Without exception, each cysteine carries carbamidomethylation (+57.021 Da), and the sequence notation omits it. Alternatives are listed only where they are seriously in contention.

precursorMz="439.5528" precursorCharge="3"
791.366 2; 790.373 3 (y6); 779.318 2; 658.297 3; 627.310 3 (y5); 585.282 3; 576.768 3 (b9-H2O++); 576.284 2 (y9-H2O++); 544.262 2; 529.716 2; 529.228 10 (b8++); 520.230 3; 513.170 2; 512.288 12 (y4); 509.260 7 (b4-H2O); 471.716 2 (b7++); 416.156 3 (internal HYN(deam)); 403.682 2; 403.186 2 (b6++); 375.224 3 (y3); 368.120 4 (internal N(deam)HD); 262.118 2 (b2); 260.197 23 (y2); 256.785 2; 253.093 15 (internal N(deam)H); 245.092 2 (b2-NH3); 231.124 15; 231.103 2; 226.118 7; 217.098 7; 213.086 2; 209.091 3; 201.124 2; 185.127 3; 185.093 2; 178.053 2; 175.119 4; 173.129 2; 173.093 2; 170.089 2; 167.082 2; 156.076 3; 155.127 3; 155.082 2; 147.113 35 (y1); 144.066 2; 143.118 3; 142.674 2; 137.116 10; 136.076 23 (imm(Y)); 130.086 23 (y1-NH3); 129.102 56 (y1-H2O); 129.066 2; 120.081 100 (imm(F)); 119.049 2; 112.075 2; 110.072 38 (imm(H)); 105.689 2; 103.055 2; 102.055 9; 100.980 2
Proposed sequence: FNKHYN(deam)HDLK
Confidence in the match: secure, 99%
Modifications: deamidation on N6
Formula: C60H85N17O17
Explained intensity: 74%
Protein match: Fibroleukin (FGL2, Q14314)
Protein positions: 345-354
Species: Homo sapiens
Measured neutral mass: 1315.637 Da
Residues whose order the peaks leave open: F1-N2, K3-H4

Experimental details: In terms of species, the sample is from Homo sapiens. Recorded for this sample: material: formalin-fixed paraffin-embedded tumor tissue; clinical group: diffuse large B-cell lymphoma; mixed: patient tumor and super-SILAC cell line standard; extract: tryptic peptides, strong anion exchange fractionation. Enzymatic digestion was performed using trypsin. MS2 fragmentation method: HCD.